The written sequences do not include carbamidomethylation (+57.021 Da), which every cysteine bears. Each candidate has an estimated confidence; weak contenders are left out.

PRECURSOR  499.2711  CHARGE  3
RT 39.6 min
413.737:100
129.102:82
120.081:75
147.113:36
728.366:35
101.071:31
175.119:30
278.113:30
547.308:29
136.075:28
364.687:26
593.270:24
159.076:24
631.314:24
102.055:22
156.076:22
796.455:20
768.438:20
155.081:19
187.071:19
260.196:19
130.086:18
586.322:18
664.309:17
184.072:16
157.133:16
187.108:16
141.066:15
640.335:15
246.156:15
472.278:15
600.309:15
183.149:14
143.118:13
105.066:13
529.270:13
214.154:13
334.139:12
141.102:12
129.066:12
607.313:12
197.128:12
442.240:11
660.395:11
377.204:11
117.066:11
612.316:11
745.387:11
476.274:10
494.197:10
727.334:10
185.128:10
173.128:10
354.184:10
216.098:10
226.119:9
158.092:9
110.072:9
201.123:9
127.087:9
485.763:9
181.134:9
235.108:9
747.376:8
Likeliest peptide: RPSTPTKPGAGAEAR
Probability: 0.85
Modified residues: none | Molecular formula: C62H106N22O21 | Source protein: 5-methyltetrahydropteroyltriglutamate--homocysteine S-methyltransferase (D9Q98_006405, A0A9D4TK58) | Residues: 779-793
Interpreted peaks: Imm-E = 102.055, y1-NH3 = 158.092, y1 = 175.119, y2 = 246.156, y8^2 = 364.687, b4 = 442.240, y7 = 631.314, b6 = 640.335, y8 = 728.366, b7 = 768.438

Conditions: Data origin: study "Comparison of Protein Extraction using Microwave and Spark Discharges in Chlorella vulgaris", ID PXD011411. Source species: Chlorella vulgaris. The study compares protein extraction from the green alga Chlorella vulgaris by classical microwave treatment and by a self-developed spark discharge (plasma), and looks at protein modifications to judge which method is gentler. Proteins were recovered from the supernatant and the pellet, processed either directly after treatment or after 2 h incubation on ice. The sample: material: whole cells; treatment: spark discharge; extract: pellet; time: directly processed. The protease here was trypsin. Spectra from Q Exactive, fragmentation method HCD.